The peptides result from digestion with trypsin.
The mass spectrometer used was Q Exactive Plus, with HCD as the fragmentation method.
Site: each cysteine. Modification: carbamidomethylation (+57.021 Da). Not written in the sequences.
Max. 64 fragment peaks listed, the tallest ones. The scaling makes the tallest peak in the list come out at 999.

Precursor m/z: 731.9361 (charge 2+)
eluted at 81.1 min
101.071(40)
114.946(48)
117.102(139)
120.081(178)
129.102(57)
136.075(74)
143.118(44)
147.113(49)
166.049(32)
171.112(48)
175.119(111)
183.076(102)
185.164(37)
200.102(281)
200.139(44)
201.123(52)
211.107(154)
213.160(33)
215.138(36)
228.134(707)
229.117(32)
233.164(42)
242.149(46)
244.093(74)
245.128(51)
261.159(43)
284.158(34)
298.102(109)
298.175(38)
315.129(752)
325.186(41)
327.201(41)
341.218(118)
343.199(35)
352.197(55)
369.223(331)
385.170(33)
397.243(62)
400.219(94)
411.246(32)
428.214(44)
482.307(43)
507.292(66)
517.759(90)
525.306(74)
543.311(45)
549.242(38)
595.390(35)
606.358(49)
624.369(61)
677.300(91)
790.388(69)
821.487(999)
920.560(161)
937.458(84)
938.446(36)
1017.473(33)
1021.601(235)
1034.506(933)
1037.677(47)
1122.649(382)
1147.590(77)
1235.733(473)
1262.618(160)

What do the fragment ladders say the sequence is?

The precursor has m/z 731.9361 and charge 2+, which gives a neutral mass of 1461.858 Da.

y ladder, read from the C-terminal end, beginning with water plus a proton (19.018):
y1 175.119: +156.101 = R
y3 369.223: +194.104 = a mass that would fit P + P
y4 482.307: +113.084 = L/I
y5 595.390: +113.083 = L/I
y7 821.487: +226.097 = possibly E + P
y8 920.560: +99.073 = V
y9 1021.601: +101.041 = T
y10 1122.649: +101.048 = T
y11 1235.733: +113.084 = L/I
Step from the last y ion to MH+: 227.13 = possibly A + R, or L/I + N, or Q + V

b series (read from the N-terminus; start 1.007, a proton):
b2 228.134: +227.127 = possibly A + R, or L/I + N, or Q + V
b3 341.218: +113.084 = L/I
b5 543.311: +202.093 = possibly A + M, or T + T

Putting the steps together: {227.127}LTTV{226.097}LL{194.104}R. This is not a full sequence. L stands for leucine or isoleucine, which have the same mass.

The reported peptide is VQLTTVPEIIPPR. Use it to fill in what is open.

- VQ: calculated 227.127, observed 227.127
- PE: calculated 226.095, observed 226.097
- PP: calculated 194.106, observed 194.104
The peptide's calculated mass is 1461.856 Da.

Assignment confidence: near certain, 99%
Marked peaks: 101.071: imm(Q), 175.119: y1, 200.139: a2, 201.123: internal TV, 211.107: b2-NH3, 215.138: internal LT, 228.134: b2, 242.149: internal QL, 298.175: internal TVP, 325.186: internal QLT-H2O, 341.218: b3, 343.199: internal QLT, 352.197: y3-NH3, 369.223: y3, 411.246: y7 2+, 482.307: y4, 525.306: b5-H2O, 543.311: b5, 595.390: y5, 624.369: b6-H2O, 821.487: y7, 920.560: y8, 1021.601: y9, 1122.649: y10, 1235.733: y11